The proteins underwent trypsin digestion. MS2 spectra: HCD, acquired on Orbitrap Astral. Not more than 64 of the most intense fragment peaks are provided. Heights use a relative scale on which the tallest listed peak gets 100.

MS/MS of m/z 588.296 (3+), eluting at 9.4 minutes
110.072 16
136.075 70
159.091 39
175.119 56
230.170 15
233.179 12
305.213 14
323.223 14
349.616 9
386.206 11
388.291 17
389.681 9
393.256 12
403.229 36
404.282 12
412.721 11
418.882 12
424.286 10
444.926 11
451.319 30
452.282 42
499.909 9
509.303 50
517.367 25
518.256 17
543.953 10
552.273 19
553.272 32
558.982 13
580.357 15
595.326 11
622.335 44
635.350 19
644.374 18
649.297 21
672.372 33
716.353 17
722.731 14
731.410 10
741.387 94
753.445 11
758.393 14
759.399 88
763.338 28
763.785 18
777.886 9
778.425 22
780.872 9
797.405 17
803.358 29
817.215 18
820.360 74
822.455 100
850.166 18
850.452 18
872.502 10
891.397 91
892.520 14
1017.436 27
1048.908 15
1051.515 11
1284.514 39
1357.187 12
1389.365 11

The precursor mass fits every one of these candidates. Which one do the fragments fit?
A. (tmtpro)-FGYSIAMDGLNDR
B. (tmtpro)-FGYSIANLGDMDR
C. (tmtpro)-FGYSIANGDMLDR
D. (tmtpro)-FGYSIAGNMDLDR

D ((tmtpro)-FGYSIAGNMDLDR). Matched b and y ions stand at 7 for A, 7 for B, 9 for C and 11 for D.

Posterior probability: 0.99
Peak annotations: b4-H2O = 741.387, y8 = 891.397, b4 = 759.399, y7 = 820.360, imm(Y) = 136.075, y1 = 175.119, b2 = 509.303, b1 = 452.282, y3 = 403.229, b3 = 672.372, y6 = 763.338, y5 = 649.297, a3 = 644.374, y4 = 518.256, cleaved tag = 305.213, y3-NH3 = 386.206, a1 = 424.286